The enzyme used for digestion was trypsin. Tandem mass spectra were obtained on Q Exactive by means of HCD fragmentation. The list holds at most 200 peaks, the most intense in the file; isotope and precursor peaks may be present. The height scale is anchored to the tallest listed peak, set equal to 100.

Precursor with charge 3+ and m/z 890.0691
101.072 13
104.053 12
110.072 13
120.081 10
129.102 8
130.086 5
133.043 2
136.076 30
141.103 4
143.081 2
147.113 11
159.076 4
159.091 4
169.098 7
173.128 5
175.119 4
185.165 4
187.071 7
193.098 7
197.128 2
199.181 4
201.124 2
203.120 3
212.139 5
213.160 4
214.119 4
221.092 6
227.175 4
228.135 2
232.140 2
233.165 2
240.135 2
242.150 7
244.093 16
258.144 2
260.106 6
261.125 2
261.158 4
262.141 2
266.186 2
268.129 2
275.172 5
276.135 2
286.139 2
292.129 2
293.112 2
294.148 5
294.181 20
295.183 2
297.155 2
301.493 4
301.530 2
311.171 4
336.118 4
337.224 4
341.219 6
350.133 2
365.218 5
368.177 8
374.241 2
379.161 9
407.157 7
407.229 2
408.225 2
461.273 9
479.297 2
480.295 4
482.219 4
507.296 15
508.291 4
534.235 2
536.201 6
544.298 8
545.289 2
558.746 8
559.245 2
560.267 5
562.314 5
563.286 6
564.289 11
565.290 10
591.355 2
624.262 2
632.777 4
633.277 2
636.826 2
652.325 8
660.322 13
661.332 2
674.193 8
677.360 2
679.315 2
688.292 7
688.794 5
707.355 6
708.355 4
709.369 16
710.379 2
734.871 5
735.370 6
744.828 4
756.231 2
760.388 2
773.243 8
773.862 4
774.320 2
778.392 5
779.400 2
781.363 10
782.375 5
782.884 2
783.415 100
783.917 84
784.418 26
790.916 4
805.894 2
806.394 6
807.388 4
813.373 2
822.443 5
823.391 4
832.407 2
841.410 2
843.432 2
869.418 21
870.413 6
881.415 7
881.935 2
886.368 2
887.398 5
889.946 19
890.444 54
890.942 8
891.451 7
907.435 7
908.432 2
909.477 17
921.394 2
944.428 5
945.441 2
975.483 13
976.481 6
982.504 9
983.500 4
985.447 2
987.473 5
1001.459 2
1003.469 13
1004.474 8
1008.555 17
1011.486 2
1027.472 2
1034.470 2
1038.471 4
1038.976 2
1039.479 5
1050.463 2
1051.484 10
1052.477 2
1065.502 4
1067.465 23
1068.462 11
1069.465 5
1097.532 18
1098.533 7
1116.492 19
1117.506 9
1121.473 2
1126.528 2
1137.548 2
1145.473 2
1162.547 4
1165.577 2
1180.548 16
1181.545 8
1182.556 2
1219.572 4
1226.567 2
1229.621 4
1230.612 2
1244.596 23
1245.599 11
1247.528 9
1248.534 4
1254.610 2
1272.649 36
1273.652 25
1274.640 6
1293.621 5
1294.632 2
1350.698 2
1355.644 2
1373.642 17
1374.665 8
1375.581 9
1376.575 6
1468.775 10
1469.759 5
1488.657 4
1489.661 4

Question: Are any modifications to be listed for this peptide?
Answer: Yes. Present: carbamidomethylation on C15 and oxidation on M21.

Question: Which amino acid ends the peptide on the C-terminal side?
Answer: Lysine, symbol K.

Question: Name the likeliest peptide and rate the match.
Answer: MVHNGIEYGDMQLIC[+57.0215]EAYHLM[+15.9949]K (strong)

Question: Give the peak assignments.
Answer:
136.08 imm Y
1067.47 y8+
1116.49 b10+
1180.55 y9+
101.07 imm Q
1003.47 y8-CH4SO+
110.07 imm H
104.05 imm M
147.11 y1+
1068.46 y8+ isotope
781.36 b7+
1375.58 b12+
1247.53 b11+
558.75 b10++
129.10 y1-H2O+
368.18 b3+
544.30 y4+
1181.55 y9+ isotope
1004.47 y8-CH4SO+ isotope
652.33 b6+
688.29 b12++
907.44 y7+
707.36 y5+
1376.58 b12+ isotope
294.15 y2+
778.39 y6+
944.43 b8+
1069.47 y8+ 2nd isotope
1293.62 y10+
130.09 y1-NH3+
688.79 b12++ isotope
480.30 y4-CH4SO+
1248.53 b11+ isotope
1488.66 b13+
708.36 y5+ isotope
744.83 b13++
1489.66 b13+ isotope
336.12 int. YGD
482.22 b4+
1162.55 y9-H2O+
1065.50 y17++
203.12 a2+
133.04 imm C(cam)
1294.63 y10+ isotope
1182.56 y9+ 2nd isotope
350.13 int. EYG
813.37 y20+++
843.43 y7-CH4SO+
534.24 y8++
559.25 b10++ isotope
1001.46 b9+
407.23 y3+
779.40 y6+ isotope
624.26 b11++
908.43 y7+ isotope
Probable second peptide in the scan: DAGYEFDIC[+57.0215]FTSVQK, 2+, precursor 890.40. Ions: b2+ 187.07, b3+ 244.09, y2+ 275.17, y3+ 374.24, b4+ 407.16, y4+ 461.27, b5+ 536.20, y7+ 869.42, y8+ 982.50, y9+ 1097.53, y10+ 1244.60, y11+ 1373.64